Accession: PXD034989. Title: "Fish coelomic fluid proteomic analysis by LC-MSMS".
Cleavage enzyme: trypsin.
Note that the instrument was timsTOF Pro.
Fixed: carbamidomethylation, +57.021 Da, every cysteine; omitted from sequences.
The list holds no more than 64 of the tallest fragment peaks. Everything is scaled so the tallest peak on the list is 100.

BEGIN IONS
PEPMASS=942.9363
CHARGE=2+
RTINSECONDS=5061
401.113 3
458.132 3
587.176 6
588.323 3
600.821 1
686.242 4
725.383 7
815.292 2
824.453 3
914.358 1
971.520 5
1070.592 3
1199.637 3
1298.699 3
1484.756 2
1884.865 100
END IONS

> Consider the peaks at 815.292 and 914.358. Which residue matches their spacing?
With a residue mass of 99.068, valine (V) matches the gap of 99.066.

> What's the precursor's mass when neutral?
The value is 1883.858 Da, the product of (m/z − 1.00728) and 2.

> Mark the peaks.
588.323 y4+ | 725.383 y5+ | 824.453 y6+ | 971.520 y7+ | 1070.592 y8+ | 1199.637 y9+ | 1298.699 y10+ | 1484.756 y12+ | 401.113 b3+ | 458.132 b4+ | 587.176 b5+ | 686.242 b6+ | 815.292 b7+ | 914.358 b8+ | 1884.865 p+

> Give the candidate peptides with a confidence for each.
{"[Gln->pyro-Glu]-QCEGEVEVFVHQVWR": 0.99}

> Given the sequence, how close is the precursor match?
The calculated m/z comes out at 942.9385, for an error of -2.3 ppm.